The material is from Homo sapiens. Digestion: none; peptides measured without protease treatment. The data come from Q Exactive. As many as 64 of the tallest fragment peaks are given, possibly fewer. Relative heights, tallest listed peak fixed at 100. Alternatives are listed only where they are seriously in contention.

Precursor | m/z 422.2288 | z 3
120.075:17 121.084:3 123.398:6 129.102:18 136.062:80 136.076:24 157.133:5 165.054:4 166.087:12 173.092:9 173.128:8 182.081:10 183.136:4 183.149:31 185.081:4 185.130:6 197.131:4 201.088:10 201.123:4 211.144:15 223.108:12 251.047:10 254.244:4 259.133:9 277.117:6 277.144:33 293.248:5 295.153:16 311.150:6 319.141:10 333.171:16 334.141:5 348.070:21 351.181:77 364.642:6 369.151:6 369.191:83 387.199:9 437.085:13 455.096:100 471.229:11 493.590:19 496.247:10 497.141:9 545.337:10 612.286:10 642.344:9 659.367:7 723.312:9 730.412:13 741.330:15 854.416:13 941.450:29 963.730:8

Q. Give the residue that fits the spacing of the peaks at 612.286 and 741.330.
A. Gap of 129.044 observed, consistent with residue mass 129.043 for glutamate (E).

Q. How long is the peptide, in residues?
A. 11 residues long.

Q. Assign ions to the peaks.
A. immonium Y = 136.076, y1 = 182.081, a2 = 183.149, b2 = 211.144, y2 = 319.141, y8++ = 471.229, y5 = 612.286, y6-H2O = 723.312, y6 = 741.330, y7 = 854.416, y8 = 941.450

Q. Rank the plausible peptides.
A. {"LPLSIEGHVHY": 0.99}